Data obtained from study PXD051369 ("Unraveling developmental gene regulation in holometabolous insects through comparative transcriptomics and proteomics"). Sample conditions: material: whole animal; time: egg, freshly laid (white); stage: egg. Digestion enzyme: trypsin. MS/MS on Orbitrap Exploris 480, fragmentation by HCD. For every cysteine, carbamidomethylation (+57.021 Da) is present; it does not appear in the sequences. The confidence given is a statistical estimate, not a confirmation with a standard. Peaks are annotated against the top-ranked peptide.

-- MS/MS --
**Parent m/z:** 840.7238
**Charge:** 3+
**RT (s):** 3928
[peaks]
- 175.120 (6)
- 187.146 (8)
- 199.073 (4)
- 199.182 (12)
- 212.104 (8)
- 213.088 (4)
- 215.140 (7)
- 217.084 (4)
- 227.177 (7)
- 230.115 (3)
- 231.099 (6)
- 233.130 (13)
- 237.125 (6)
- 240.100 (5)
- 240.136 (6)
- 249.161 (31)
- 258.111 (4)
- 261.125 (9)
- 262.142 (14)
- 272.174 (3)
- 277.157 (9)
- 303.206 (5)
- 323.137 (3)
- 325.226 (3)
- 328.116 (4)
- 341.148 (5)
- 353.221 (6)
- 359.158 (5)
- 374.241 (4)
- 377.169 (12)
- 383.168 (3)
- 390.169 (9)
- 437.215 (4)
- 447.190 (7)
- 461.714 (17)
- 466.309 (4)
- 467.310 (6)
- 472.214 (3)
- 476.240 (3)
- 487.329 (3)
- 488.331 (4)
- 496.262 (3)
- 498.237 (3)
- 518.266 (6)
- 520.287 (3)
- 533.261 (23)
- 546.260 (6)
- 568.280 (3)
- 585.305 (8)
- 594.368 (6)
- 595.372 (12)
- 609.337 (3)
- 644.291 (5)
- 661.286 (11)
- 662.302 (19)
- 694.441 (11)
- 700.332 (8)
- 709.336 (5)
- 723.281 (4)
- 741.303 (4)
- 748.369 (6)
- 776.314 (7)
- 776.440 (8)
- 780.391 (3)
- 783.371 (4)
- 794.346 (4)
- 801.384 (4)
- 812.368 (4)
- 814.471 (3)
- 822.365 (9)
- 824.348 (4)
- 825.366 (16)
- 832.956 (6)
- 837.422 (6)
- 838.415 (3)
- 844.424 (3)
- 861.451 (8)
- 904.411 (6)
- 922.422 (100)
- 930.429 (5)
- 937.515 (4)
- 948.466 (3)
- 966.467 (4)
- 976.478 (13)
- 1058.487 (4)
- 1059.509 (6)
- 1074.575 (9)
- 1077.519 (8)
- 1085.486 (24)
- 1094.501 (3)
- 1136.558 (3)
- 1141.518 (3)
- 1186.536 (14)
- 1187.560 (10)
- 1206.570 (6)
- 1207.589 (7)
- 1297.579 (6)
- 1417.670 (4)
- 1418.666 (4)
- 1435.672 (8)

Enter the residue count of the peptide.
22 residues.

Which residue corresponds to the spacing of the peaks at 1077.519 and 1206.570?
The separation is 129.051, consistent with glutamate (E) at residue mass 129.043.

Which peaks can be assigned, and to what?
- int(DT-H2O), 199.07
- int(QT-H2O), 212.10
- int(TE-H2O), 213.09
- int(DT), 217.08
- int(QT), 230.12
- int(TE), 231.10
- int(YP-CO), 233.13
- int(EQ-H2O), 240.10
- a2, 249.16
- int(EQ), 258.11
- int(YP), 261.13
- y2, 262.14
- b2, 277.16
- y3-H2O, 359.16
- y3, 377.17
- int(PYE), 390.17
- int(PYEG), 447.19
- y8^2, 461.71
- y4, 476.24
- b4, 520.29
- y5, 533.26
- int(PYEGV), 546.26
- y6-H2O, 644.29
- int(PYEGVD), 661.29
- y6, 662.30
- b13-H2O^2, 709.34
- b7, 748.37
- y7, 825.37
- b8-NH3, 844.42
- b8, 861.45
- y8-H2O, 904.41
- y8, 922.42
- b9, 976.48
- b10-H2O, 1059.51
- b10, 1077.52
- y9, 1085.49
- y10, 1186.54
- b11, 1206.57
- y11-NH3, 1297.58
- b13-H2O, 1417.67
- b13-NH3, 1418.67
- b13, 1435.67

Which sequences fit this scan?
YIKDNGGIDTEQTYPYEGVDDK
ID confidence: confident, 99%
Other candidates: -

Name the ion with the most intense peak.
The signal at m/z 922.422 corresponds to y8, namely the last 8 residues (PYEGVDDK), charge 1+.

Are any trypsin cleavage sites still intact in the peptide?
1: after K3.

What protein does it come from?
Fibroinase (Q6T9Z7), residues 199 to 220.